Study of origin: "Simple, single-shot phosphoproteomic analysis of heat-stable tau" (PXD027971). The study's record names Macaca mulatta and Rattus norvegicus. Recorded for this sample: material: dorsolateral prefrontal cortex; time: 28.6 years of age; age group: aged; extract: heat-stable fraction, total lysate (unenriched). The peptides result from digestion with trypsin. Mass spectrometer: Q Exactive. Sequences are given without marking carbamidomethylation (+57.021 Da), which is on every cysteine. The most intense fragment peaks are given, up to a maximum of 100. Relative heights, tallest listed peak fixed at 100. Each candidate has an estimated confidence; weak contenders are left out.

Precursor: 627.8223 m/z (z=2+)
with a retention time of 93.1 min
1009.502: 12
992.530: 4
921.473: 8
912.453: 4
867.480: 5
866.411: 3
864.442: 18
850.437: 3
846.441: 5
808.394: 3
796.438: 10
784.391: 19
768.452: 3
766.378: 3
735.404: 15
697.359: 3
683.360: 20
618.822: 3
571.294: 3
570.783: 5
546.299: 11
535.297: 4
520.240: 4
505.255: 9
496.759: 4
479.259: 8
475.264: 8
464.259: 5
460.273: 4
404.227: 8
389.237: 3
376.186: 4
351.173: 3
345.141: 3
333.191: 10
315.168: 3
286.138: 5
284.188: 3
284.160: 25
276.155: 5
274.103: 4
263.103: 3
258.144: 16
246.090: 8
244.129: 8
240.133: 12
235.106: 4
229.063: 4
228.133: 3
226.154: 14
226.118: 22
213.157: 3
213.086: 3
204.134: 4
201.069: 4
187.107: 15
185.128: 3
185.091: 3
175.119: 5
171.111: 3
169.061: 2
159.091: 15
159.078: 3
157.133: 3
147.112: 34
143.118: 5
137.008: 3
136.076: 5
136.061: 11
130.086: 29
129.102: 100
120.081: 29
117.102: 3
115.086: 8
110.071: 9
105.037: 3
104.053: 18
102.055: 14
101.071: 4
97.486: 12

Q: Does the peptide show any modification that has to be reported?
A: The answer is no.

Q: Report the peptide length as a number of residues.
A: It has 10 residues.

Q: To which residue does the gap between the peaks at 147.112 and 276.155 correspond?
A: Gap 129.043: glutamate (E), residue mass 129.043.

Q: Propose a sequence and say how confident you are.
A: FDKEFQALEK
Assignment confidence: confident

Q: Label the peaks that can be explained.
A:
imm. Q: 101.071
imm. E: 102.055
imm. F: 120.081
y(1)-H2O: 129.102
y(1)-NH3: 130.086
y(1): 147.112
a(2): 235.106
y(2)-H2O: 258.144
b(2): 263.103
y(2): 276.155
y(3): 389.237
y(4): 460.273
b(4): 520.240
precursor-H2O^2: 618.822
y(6): 735.404
y(7)-H2O: 846.441
y(7): 864.442
b(7): 866.411
y(8): 992.530
Likely interfering peptide: LGDTALHAAAWK/2 at m/z 627.34, with b(2) 171.111, b(3) 286.138, y(2) 333.191, y(3) 404.227, y(4) 475.264, y(5) 546.299, y(6) 683.360, y(7) 796.438, b(9) 850.437, y(8) 867.480, b(10) 921.473